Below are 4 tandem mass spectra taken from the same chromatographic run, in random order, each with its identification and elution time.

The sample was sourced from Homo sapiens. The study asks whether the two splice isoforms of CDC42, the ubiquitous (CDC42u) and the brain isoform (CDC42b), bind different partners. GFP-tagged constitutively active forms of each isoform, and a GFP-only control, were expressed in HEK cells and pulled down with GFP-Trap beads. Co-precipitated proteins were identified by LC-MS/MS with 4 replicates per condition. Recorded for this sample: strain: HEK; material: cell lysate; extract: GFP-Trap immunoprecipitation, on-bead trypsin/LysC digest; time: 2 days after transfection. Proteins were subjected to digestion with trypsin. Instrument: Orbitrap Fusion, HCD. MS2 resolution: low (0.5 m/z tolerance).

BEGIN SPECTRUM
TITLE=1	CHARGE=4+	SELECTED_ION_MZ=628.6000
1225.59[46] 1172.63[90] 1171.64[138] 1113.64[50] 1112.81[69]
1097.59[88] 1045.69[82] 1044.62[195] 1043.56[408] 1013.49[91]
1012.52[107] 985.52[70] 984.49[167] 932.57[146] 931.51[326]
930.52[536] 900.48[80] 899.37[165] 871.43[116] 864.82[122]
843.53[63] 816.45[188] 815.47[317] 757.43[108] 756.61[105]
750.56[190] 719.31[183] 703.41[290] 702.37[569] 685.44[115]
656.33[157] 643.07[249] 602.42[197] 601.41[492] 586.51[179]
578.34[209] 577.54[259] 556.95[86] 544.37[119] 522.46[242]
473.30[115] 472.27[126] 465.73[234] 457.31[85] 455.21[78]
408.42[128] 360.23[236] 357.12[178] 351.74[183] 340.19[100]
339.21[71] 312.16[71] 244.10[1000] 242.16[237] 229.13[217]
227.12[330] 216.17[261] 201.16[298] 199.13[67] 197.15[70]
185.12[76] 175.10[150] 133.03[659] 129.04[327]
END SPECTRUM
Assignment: DQLDIAKDISQLQIDLTGALGKR (secure, 99%)
Assignments:
175.10	y1
216.17	a2
227.12	b2-NH3
244.10	b2
339.21	b3-H2O
340.19	b3-NH3
351.74	y7 2+
357.12	b3
360.23	y3
408.42	y8 2+
465.73	y9 2+ or y13-H2O 3+
472.27	b4
473.30	y4
522.46	y10 2+
544.37	y5
586.51	y11 2+
601.41	y6
602.42	y6 iso1
643.07	y12 2+
656.33	b6
685.44	y7-NH3
702.37	y7
703.41	y7 iso1
719.31	y20 3+
750.56	y14 2+
815.47	y8
816.45	y8 iso1
864.82	y16 2+
871.43	a8
899.37	b8
900.48	b8 iso1
930.52	y9
931.51	y9 iso1
984.49	b18 2+ or a9
1012.52	b9
1043.56	y10
1044.62	y10 iso1
1171.64	y11
1172.63	y11 iso1
tR = 107.6 min

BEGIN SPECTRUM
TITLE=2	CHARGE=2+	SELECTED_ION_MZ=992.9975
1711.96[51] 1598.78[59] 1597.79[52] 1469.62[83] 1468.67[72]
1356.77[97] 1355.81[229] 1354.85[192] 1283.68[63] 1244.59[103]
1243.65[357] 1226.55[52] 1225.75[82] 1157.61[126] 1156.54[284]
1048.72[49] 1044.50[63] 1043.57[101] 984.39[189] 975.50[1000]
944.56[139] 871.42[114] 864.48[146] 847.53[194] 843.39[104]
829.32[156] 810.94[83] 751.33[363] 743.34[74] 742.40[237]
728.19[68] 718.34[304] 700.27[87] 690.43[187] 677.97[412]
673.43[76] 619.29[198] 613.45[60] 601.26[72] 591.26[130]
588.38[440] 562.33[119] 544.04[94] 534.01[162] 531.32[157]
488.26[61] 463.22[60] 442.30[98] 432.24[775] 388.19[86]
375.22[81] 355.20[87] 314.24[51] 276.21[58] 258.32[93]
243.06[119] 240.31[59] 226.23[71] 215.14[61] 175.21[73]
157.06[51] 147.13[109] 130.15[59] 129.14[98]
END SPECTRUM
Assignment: RASPNSDDTVLSPQELQK (secure, 99%)
Assignments:
129.14	a1 or y1-H2O
147.13	y1
388.19	y3
613.45	b6
677.97	y12-H2O 2+
700.27	a7
728.19	b7
742.40	y6
743.34	y6 iso1
829.32	y7
843.39	b8
944.56	b9
1043.57	b10
1044.50	b10 iso1
1156.54	b11
1157.61	b11 iso1
1225.75	b12-H2O
1243.65	b12
1244.59	b12 iso1
1355.81	y12-NH3
1356.77	y12-NH3 iso1
1468.67	b14
1469.62	b14 iso1
1597.79	b15
1598.78	b15 iso1
tR = 30.1 min

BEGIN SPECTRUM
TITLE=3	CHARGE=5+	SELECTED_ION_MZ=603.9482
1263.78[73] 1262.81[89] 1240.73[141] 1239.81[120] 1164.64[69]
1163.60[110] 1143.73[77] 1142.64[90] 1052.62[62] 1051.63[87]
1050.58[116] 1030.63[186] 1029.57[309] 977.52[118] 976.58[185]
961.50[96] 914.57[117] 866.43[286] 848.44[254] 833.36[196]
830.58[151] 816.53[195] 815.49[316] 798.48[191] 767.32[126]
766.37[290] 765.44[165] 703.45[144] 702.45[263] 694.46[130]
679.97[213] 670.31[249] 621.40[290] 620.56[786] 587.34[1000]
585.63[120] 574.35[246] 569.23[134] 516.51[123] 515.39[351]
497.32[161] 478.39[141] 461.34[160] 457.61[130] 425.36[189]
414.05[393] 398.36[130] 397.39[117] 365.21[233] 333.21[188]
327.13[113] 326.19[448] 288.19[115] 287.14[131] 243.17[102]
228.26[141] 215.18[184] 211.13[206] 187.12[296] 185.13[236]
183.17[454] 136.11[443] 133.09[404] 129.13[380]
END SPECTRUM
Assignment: VQHITDATLAIVKGETVPLDVLQIKGEK (secure, 99%)
Assignments:
129.13	y1-H2O
183.17	b3 2+
211.13	b2-NH3
228.26	b2
333.21	y3
365.21	b3
461.34	y4
478.39	b4
515.39	y9 2+
574.35	y5
585.63	y16 3+
620.56	y11 2+
679.97	y19 3+
694.46	b6
702.45	y6
703.45	y6 iso1
765.44	b7
798.48	y7-NH3
815.49	y7
816.53	y7 iso1
830.58	b16-H2O 2+
848.44	b8-H2O
866.43	b8
914.57	y8
961.50	b9-H2O
1029.57	y9
1030.63	y9 iso1
1050.58	b10
1142.64	y10
1143.73	y10 iso1
1163.60	b11
1164.64	b11 iso1
1239.81	y11
1262.81	b12
1263.78	b12 iso1
tR = 76.2 min

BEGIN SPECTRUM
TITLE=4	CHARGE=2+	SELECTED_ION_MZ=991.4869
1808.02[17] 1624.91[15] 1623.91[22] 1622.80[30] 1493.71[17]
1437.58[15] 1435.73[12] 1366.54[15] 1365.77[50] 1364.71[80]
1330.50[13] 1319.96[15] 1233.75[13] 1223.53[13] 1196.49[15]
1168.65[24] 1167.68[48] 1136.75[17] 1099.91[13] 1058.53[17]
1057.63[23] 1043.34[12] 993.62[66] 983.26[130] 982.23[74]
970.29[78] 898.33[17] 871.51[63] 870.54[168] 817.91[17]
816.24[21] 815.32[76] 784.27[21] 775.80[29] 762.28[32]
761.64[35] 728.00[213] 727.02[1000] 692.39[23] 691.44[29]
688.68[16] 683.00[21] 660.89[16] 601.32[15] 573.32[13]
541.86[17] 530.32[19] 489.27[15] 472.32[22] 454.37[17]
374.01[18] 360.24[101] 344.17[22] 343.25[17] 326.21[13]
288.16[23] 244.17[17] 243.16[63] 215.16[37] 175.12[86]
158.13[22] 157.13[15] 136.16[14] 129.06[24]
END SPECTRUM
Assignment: LETADAPARLEYYENAR (secure, 99%)
Assignments:
158.13	y1-NH3
175.12	y1
215.16	a2
243.16	b2
326.21	b3-H2O
344.17	b3
360.24	y3
472.32	y4-NH3
489.27	y4
530.32	b5
601.32	b6
691.44	y11 2+
727.02	y12 2+
784.27	y13 2+
815.32	y6
816.24	y6 iso1
870.54	y15 2+
983.26	precursor-NH3 2+
1057.63	y8
1058.53	y8 iso1
1167.68	b11
1168.65	b11 iso1
1364.71	y11-NH3
1365.77	y11-NH3 iso1
1493.71	b13
1622.80	b14
1623.91	b14 iso1
tR = 41.9 min